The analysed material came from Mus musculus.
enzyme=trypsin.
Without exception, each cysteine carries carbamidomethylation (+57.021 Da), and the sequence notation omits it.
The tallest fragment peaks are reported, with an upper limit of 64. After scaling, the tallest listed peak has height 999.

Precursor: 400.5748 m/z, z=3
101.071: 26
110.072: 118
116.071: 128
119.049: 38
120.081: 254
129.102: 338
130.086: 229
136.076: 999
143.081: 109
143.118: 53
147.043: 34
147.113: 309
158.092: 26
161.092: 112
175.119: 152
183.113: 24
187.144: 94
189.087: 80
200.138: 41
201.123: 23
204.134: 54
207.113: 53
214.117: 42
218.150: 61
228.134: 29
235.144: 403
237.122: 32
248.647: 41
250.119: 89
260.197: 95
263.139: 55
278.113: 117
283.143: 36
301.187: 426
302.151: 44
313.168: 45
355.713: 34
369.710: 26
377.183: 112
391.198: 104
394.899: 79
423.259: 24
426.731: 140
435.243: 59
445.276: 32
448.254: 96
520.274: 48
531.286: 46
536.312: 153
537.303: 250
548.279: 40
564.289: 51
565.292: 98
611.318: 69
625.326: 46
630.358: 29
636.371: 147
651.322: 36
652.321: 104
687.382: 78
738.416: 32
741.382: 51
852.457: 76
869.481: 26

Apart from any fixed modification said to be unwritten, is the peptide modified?
No, nothing to report.

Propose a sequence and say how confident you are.
KLRDEINLAK - firm, 99%

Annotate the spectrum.
y1-H2O = 129.102, y1-NH3 = 130.086, y1 = 147.113, y2-H2O = 200.138, y2-NH3 = 201.123, y2 = 218.150, b4-NH3++ = 248.647, b5-NH3++ = 313.168, b6-NH3++ = 369.710, precursor-NH3+++ = 394.899, b7-NH3++ = 426.731, b7++ = 435.243, y4 = 445.276, y9++ = 536.312, b5-NH3 = 625.326, b6-NH3 = 738.416, b7-NH3 = 852.457, b7 = 869.481

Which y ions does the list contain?
y1, y2, y4 and y9.

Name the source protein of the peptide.
Stromal interaction molecule 1 (Stim1, P70302), residues 285 to 294.

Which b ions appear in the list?
b7.

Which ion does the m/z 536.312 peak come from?
The signal at m/z 536.312 is annotated y9++: the last 9 residues (LRDEINLAK), charge 2+.